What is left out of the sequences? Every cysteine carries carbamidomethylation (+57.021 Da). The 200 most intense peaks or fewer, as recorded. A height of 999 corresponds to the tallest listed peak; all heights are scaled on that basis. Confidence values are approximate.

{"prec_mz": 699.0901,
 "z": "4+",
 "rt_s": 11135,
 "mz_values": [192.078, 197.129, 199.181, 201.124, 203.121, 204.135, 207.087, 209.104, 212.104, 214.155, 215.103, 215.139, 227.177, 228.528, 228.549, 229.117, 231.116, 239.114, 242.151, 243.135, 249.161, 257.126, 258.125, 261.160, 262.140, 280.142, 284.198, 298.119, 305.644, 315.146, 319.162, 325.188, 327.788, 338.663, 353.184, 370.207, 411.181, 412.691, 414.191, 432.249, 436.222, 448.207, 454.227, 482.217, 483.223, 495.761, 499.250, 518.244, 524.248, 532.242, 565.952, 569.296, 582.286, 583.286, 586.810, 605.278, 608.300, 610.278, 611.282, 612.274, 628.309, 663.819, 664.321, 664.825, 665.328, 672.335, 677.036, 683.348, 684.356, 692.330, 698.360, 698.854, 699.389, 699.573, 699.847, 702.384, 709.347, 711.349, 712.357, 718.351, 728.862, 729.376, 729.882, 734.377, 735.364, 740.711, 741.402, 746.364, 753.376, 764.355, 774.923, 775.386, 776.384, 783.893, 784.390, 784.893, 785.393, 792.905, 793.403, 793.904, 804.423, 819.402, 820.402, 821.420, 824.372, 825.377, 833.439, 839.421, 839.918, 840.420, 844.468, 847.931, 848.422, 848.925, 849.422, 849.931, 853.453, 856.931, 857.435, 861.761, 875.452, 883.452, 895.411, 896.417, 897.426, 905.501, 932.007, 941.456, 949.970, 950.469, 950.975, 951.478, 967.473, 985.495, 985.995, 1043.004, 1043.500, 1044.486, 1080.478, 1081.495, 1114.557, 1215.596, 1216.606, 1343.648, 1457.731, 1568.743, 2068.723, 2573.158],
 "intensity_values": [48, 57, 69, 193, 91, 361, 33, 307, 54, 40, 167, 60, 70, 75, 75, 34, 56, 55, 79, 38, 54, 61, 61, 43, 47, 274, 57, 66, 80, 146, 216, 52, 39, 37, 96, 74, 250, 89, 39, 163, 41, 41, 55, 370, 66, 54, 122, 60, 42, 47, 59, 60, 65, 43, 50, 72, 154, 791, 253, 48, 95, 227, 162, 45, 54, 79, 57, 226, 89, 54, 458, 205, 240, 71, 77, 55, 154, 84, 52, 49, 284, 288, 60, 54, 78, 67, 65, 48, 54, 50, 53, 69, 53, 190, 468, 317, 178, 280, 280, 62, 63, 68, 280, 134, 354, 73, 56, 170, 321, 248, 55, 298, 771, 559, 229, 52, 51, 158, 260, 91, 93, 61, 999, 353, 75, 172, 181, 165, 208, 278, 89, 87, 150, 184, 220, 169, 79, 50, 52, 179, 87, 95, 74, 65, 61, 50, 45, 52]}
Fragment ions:
895.411 b(9)
610.278 b(6)
848.422 y(14)-NH3(2+)
848.925 y(14)-NH3(2+) iso1
784.390 y(13)-NH3(2+)
482.217 b(5)
204.135 y(2)
824.372 b(8)
896.417 b(9) iso1
784.893 y(13)-NH3(2+) iso1
209.104 b(2)
847.931 y(14)-H2O(2+)
728.862 y(12)(2+)
792.905 y(13)(2+)
820.402 y(7)
793.403 y(13)(2+) iso1
950.469 y(15)(2+) iso1
280.142 b(3)
857.435 y(14)(2+) iso1
611.282 b(6) iso1
411.181 b(4)
849.422 y(14)-NH3(2+) iso2
663.819 y(11)-NH3(2+)
683.348 y(6)
985.995 y(16)(2+) iso1
319.162 y(3)
949.970 y(15)(2+)
201.124 internal LD-CO
783.893 y(13)-H2O(2+)
985.495 y(16)(2+)
1081.495 b(10)
785.393 y(13)-NH3(2+) iso2
1043.004 y(17)(2+)
215.103 internal VD
941.456 y(15)-NH3(2+)
432.249 y(4)
664.321 y(11)-NH3(2+) iso1
856.931 y(14)(2+)
709.347 b(7)
608.300 y(10)(2+)
967.473 y(8)
315.146 internal WQ
1215.596 y(10)
950.975 y(15)(2+) iso2
412.691 b(8)(2+)
684.356 y(6) iso1
951.478 y(15)(2+) iso3
1114.557 y(9)
305.644 b(6)(2+)
1043.500 y(17)(2+) iso1
242.151 internal QL
672.335 y(11)(2+)
897.426 b(9) iso2
370.207 internal QQL
1216.606 y(10) iso1
825.377 b(8) iso1
605.278 b(11)(2+)
483.223 b(5) iso1
582.286 a(6)
1343.648 y(11)
793.904 y(13)(2+) iso2
257.126 internal QQ
258.125 internal AW
569.296 y(5)
454.227 a(5)
692.330 b(7)-NH3
665.328 y(11)-NH3(2+) iso3
2573.158 b(22)-NH3
849.931 y(14)-NH3(2+) iso3
532.242 b(10)-H2O(2+)
664.825 y(11)-NH3(2+) iso2
583.286 a(6) iso1
524.248 internal QTFF
448.207 b(9)(2+)
214.155 internal QL-CO
229.117 internal LD
Sequence: AHAMAQVDAWQQLQTFFHNHLDGK 0.99
Modified residues: none | Formula: C125H181N37O35S | Matched intensity: 70% | Bond coverage: 21 of 23 | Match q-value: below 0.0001

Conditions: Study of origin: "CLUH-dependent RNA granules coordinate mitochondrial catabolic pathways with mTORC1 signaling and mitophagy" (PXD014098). organism=Mus musculus. Sample conditions: material: primary hepatocytes; genotype: liver-specific Cluh knockout. Enzyme: trypsin. Spectra were acquired by HCD fragmentation; the instrument was Q Exactive.